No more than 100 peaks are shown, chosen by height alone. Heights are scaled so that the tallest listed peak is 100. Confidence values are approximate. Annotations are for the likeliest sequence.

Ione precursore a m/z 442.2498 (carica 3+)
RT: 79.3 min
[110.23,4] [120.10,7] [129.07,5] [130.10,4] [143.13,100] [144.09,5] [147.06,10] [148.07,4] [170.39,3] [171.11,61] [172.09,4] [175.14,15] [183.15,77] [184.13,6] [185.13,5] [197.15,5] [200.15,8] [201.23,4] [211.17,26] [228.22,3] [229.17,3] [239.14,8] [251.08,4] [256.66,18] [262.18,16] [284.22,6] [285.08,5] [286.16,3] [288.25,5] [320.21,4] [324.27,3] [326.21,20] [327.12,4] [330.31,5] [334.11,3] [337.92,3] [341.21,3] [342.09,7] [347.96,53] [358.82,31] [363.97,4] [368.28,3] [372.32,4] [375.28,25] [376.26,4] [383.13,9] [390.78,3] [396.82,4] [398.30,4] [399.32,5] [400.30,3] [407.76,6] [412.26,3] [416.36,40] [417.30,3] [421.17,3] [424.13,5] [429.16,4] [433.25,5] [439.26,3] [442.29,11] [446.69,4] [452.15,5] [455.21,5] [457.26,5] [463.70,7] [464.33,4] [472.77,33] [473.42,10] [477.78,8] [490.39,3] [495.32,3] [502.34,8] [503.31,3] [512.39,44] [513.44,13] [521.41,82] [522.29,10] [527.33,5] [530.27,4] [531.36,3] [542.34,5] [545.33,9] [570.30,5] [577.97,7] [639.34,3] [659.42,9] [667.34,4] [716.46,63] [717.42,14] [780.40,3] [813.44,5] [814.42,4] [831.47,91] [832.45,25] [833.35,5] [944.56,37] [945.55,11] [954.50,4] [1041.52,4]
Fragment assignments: y1 +R 175.14; y2 +S 262.18; y3 +L 375.28; y4 +H 512.39; y4(2+) 256.66; y5 +F 659.42; y6 +G 716.46; y6(2+) 358.82; y7 +D 831.47; y7(2+) 416.36; y8 +L 944.56; y8(2+) 472.77; y9 +P 1041.52; y9(2+) 521.41; y9(3+) 347.96; y10(2+) +L 577.97; b2 +AV 171.11; b3 +L 284.22; y4-17 495.32; a2 143.13; imm(F) 120.10; y3 isotope 376.26; y4 isotope 513.44; y6 isotope 717.42; y7 isotope 832.45; y8 isotope 945.55
Sequence: AVLPLDGFHLSR
Match confidence: almost certain, 99%
PTMs: none
Chemical formula: C61H97N17O16
Calculated mass: 1323.7299 Da
Neutral mass: 1323.728 Da
Order taken from the database: A1-V2

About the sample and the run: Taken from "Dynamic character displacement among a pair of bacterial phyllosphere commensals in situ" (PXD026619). The study's record names Rhizobium sp. Leaf68 and Sphingomonas sp. Leaf257. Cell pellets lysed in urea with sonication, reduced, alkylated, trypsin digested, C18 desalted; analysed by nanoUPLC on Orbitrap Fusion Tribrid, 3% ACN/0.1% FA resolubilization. Digestion was done with trypsin. MS/MS on Orbitrap Fusion, fragmentation by HCD. MS2 resolution: low (0.5 m/z tolerance).